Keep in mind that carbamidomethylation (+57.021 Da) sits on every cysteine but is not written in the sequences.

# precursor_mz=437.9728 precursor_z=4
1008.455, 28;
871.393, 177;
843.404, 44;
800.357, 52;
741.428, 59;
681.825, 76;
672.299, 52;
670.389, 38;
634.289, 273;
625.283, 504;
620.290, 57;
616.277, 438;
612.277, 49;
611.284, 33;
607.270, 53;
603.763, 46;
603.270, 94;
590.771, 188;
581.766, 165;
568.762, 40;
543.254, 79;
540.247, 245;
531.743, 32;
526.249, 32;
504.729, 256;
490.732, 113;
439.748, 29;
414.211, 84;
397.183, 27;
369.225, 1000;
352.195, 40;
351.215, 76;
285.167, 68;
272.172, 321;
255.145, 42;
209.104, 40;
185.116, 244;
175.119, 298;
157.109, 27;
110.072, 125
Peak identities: 175.119 [y1]; 272.172 [y2]; 369.225 [y3]; 185.116 [y3(2+)]; 670.389 [y6]; 741.428 [y7]; 439.748 [y8(2+)]; 285.167 [b2]; 414.211 [b3]; 543.254 [b4]; 672.299 [b5]; 800.357 [b6]; 871.393 [b7]; 1008.455 [b8]; 504.729 [b8(2+)]; 540.247 [b9(2+)]; 590.771 [b10(2+)]; 634.289 [b11(2+)]; 157.109 [y1-H2O]; 255.145 [y2-NH3]; 351.215 [y3-H2O]; 352.195 [y3-NH3]; 397.183 [b3-NH3]; 581.766 [b10-H2O(2+)]; 625.283 [b11-H2O(2+)]; 681.825 [b12-H2O(2+)]; 209.104 [internal-AH]; 110.072 [Imm-H]
Likeliest peptide: RQEEEQAHATSLPPR, probability 99%
Modifications: none
Chemical formula: C72H117N25O26
Monoisotopic mass: 1747.8602 Da
Intensity explained: 82%
Cleavages seen: 13 of 14
From protein: Oxysterols receptor LXR-alpha (NR1H3, Q13133)
Position in protein: 181-195
Measured neutral mass: 1747.862 Da
Residues the ladder does not order: R1-Q2

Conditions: The sample material stems from Homo sapiens. Proteolytic enzyme: trypsin. Fragmentation: HCD.